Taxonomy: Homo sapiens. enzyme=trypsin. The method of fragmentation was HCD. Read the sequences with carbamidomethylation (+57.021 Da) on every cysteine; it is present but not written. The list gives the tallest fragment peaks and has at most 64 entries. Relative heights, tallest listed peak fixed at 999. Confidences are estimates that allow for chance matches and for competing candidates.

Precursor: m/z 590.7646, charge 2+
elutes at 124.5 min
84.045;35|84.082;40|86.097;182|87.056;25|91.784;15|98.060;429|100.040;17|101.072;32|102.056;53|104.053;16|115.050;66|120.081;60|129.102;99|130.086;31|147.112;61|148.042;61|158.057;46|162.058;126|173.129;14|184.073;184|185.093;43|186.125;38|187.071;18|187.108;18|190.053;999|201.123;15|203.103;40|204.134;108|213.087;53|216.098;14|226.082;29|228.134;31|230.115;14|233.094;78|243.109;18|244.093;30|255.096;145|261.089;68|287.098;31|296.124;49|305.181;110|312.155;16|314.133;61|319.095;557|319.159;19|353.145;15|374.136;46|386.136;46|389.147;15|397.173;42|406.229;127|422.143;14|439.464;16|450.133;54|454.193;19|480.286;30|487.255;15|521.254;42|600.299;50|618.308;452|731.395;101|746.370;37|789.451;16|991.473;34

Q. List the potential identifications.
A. [Acetyl]-M[Oxidation]EMLPDTTGK
Probability: 99%
Next best: none in contention

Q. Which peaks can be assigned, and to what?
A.
147.11  y1
204.13  y2
305.18  y3
406.23  y4
521.25  y5
618.31  y6
731.40  y7
991.47  y9
190.05  b1
319.10  b2
450.13  b3
129.10  y1-H2O
130.09  y1-NH3
186.13  y2-H2O
187.11  y2-NH3
600.30  y6-H2O
255.10  b2-CH4SO
386.14  b3-CH4SO
162.06  a1
422.14  a3
185.09  int PD-CO
203.10  int TT
213.09  int PD
233.09  int EM-CO
261.09  int EM
296.12  int PDT-H2O
314.13  int PDT
84.05  Imm-E-H2O
84.08  Imm-K-NH3
86.10  Imm-L/I
102.06  Imm-E
104.05  Imm-M

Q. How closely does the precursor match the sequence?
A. Error in ppm: -0.4 (calculated m/z 590.7649).

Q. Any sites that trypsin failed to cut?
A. Missed cleavages: none.

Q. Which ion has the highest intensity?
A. The ion b1 accounts for m/z 190.053: the first residue (M), charge 1+.